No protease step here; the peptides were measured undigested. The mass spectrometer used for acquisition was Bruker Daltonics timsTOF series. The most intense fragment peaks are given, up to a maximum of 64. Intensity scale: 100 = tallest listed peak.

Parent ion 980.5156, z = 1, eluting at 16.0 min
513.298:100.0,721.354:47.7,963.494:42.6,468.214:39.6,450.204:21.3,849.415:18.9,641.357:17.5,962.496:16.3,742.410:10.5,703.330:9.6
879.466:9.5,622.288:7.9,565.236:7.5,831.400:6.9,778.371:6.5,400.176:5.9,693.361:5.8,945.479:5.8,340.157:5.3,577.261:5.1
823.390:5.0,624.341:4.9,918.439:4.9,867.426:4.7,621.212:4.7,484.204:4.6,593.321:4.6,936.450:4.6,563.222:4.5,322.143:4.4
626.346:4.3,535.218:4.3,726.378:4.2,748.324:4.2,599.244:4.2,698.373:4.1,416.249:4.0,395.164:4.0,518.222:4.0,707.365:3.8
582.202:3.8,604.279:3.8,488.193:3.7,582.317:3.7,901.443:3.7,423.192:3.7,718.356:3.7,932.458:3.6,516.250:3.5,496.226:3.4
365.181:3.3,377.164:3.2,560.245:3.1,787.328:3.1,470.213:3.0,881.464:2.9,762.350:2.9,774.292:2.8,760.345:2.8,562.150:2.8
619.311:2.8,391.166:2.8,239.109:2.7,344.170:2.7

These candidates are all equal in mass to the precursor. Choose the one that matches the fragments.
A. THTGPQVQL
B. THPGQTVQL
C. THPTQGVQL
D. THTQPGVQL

THTQPGVQL (D). Count the b and y ions that match: 8 for A, 6 for B, 7 for C and 11 for D.

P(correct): 99%
Ions assigned:
b_2: 239.11
b_3: 340.16
y_4: 416.25
b_4-H2O: 450.20
b_4: 468.21
y_5: 513.30
b_6-H2O: 604.28
b_6: 622.29
y_6-NH3: 624.34
y_6: 641.36
a_7: 693.36
b_7: 721.35
y_7: 742.41
b_8-H2O: 831.40
b_8: 849.42
y_8: 879.47
precursor-H2O: 962.50
precursor-NH3: 963.49